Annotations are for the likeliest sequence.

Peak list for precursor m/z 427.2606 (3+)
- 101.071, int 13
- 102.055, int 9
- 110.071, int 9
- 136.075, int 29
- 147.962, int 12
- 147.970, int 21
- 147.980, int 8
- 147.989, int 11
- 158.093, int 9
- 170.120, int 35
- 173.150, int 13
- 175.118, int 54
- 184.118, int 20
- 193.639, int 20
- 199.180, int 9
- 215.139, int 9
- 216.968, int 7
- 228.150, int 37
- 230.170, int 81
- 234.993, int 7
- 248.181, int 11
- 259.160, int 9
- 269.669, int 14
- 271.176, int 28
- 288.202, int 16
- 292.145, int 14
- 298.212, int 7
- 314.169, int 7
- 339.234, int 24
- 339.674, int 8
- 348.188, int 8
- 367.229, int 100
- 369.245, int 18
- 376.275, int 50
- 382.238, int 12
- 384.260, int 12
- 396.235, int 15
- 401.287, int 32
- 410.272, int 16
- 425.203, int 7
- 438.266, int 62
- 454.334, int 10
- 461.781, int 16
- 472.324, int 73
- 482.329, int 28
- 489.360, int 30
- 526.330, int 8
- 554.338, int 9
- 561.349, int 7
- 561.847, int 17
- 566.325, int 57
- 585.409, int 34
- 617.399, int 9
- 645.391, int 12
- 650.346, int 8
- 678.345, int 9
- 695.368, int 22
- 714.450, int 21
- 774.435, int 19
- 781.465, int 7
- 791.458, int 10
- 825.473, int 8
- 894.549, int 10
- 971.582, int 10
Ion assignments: 175.118 = y1 +R, 288.202 = y2 +L, 401.287 = y3 +L, 472.324 = y4 +A, 585.409 = y5 +L, 714.450 = y6 +E, 367.229 = b1 +[+229.1629]-H, 184.118 = b1^2, 438.266 = b2 +A, 566.325 = b3 +Q, 695.368 = b4 +E, 348.188 = b4^2, 158.093 = y1-NH3, 271.176 = y2-NH3, 384.260 = y3-NH3, 228.150 = y4-NH3^2, 678.345 = b4-NH3, 339.674 = b4-NH3^2, 339.234 = a1, 410.272 = a2, 298.212 = int LAL, 314.169 = int ELA, 101.071 = imm(Q), 102.055 = imm(E), 110.071 = imm(H), 230.170 = intact tag
What it could be:
* [+229.1629]-HAQELALLR [99%]
Chemical formula: C54[13C]4H99N16[15N]O15; Mass error: -0.9 ppm; Explained intensity: 58%; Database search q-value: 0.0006; Protein match: Pericentrin (PCNT, A0A8C0TBB4); Location: 181-189; Organism: Canis lupus; Order taken from the database: none

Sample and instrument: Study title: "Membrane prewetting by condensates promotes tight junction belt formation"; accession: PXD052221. The specimen is from Canis lupus familiaris. Experimental condition: strain: MDCK-II. The proteins were cleaved with trypsin. Analysis was carried out on Orbitrap Fusion Lumos.